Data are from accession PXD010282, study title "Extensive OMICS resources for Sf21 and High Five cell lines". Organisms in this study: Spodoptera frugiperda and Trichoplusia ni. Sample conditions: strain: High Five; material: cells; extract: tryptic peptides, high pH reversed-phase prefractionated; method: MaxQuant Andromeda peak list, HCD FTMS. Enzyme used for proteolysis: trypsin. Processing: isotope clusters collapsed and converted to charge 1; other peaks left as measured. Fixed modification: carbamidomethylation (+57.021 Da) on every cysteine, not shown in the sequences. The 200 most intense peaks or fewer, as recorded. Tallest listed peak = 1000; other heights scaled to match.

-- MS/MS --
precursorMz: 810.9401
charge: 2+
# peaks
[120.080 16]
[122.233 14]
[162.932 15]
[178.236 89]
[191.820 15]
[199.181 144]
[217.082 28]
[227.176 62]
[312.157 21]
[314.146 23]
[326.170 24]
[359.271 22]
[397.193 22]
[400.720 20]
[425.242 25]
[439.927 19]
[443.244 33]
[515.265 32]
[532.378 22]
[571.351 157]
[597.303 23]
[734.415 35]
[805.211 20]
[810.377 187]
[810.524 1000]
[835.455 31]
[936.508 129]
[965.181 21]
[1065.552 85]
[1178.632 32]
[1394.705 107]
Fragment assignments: 359.271 = y3+, 571.351 = y5+, 734.415 = y6+, 835.455 = y7+, 936.508 = y8+, 1065.552 = y9+, 1178.632 = y10+, 1394.705 = y12+, 227.176 = b2+, 443.244 = b4+, 425.242 = b4-H2O+, 199.181 = a2+, 217.082 = SE internal, 326.170 = PDL internal
Peptide matches: {"LISELETTYPDLVK": "secure, 99%"}
Modified residues: none; Chemical formula: C74H121N15O25; Monoisotopic mass: 1619.8658 Da; Matched intensity: 37%; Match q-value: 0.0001; From protein: Carboxypeptidase D-like isoform X1 (LOC113502763, A0A7E5WJC2); Organism: Trichoplusia ni; Precursor neutral mass: 1619.866 Da; Order not shown by the fragments: S3-E4, P10-D11, L12-K14